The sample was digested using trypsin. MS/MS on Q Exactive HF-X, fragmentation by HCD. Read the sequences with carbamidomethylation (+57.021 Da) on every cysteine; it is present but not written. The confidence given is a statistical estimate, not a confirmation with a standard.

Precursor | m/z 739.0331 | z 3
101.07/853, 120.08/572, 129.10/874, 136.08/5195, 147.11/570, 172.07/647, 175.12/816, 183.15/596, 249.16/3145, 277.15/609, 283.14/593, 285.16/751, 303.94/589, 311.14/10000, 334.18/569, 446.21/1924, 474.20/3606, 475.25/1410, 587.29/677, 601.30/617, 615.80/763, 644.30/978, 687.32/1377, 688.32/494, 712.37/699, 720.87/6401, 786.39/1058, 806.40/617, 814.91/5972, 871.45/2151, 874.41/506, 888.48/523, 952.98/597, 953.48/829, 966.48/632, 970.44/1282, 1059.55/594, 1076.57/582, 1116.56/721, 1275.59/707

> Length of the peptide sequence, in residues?
19 residues long.

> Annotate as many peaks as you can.
| m/z | ion |
|---|---|
| 101.07 | imm Q |
| 120.08 | imm F |
| 136.08 | imm Y |
| 172.07 | NG internal |
| 175.12 | y1+ |
| 249.16 | YL-CO internal |
| 277.15 | YL internal |
| 283.14 | a3+ |
| 285.16 | ING internal |
| 311.14 | b3+ |
| 334.18 | YLG internal |
| 446.21 | a4+ |
| 474.20 | b4+ |
| 587.29 | b5+ |
| 615.80 | y10++ |
| 644.30 | b6+ |
| 687.32 | y5+ |
| 712.37 | y12-NH3++ |
| 720.87 | y12++ |
| 786.39 | y13++ |
| 806.40 | y14-NH3++ |
| 814.91 | y14++ |
| 871.45 | y15++ |
| 952.98 | y16++ |
| 953.48 | y16++ iso1 |
| 1059.55 | y8+ |
| 1116.56 | y9+ |

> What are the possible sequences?
(pyro)-QAQYLGMPINGPFKPDHYR (0.99)

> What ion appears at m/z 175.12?
The peak at m/z 175.12 is the ion y1+, which here means the last residue (R), charge 1+.

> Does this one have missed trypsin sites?
Zero missed sites.

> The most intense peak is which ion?
The peak at m/z 311.14 is assigned to b3+, which represents the first 3 residues (QAQ), charge 1+.

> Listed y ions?
y1, y5, y8, y9, y10, y12, y13, y14, y15 and y16.